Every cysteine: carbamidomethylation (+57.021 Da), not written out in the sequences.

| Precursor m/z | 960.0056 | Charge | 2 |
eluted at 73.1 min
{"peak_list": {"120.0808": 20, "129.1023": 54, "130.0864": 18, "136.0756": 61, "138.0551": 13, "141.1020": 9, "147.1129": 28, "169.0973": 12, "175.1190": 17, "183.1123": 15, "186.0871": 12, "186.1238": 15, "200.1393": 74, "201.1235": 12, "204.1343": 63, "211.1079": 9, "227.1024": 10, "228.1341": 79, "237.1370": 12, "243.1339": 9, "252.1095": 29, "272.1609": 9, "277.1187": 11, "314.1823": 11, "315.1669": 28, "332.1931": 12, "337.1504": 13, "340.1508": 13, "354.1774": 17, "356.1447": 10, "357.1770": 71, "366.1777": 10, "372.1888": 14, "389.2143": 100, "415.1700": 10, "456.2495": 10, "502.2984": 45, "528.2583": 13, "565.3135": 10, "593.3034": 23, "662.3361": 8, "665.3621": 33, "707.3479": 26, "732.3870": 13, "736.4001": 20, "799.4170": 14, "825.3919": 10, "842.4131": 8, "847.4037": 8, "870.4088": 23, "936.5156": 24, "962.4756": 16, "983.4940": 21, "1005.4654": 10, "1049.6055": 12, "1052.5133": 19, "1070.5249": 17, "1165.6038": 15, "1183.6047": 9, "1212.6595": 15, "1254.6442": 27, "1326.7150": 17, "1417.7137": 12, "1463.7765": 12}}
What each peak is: y1+ +K (147.1129); y2+ +G (204.1343); y3+ +Q (332.1931); y4+ +G (389.2143); y5+ +I (502.2984); y6+ +Y (665.3621); y7+ +A (736.4001); y9+ +SL (936.5156); y10+ +L (1049.6055); y11+ +Y (1212.6595); y12+ +N (1326.7150); y13+ +H (1463.7765); y13++ (732.3870); b2+ +NI (228.1341); b3+ +E (357.1770); b4+ +V (456.2495); b5+ +H (593.3034); b6+ +N (707.3479); b7+ +Y (870.4088); b8+ +L (983.4940); b9+ +S (1070.5249); b10+ +L (1183.6047); b11+ +A (1254.6442); b12+ +Y (1417.7137); y1-H2O+ (129.1023); y1-NH3+ (130.0864); y2-H2O+ (186.1238); y3-H2O+ (314.1823); y3-NH3+ (315.1669); y4-NH3+ (372.1888); b2-NH3+ (211.1079); b3-NH3+ (340.1508); b9-H2O+ (1052.5133); b10-H2O+ (1165.6038); a2+ (200.1393); a5+ (565.3135); a7+ (842.4131); int(LS-H2O) (183.1123); int(GQ) (186.0871); int(LS) (201.1235); int(VH) (237.1370); int(IE) (243.1339); int(HN) (252.1095); int(SLA) (272.1609); int(EVH) (366.1777); int(HNY) (415.1700); int(HNYL) (528.2583); immonium Y (136.0756)
Leading candidate: NIEVHNYLSLAYIGQGK
Assignment confidence: high
Mods: none
Molecular formula: C87H135N23O26
Monoisotopic mass: 1917.9949 Da
Precursor error: +0.9 ppm
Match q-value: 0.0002
Protein match: TPR domain protein (TDE_1102, Q73NQ0)
Position in protein: 218-234
Observed mass: 1917.997 Da
Residues whose order the peaks leave open: N1-I2

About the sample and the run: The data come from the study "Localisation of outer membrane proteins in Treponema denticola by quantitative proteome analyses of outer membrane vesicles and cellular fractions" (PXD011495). The sample comes from Treponema denticola ATCC 35405. Experimental condition: strain: ATCC 35405. Enzymatic digestion was performed using trypsin. The spectra were recorded on Q Exactive.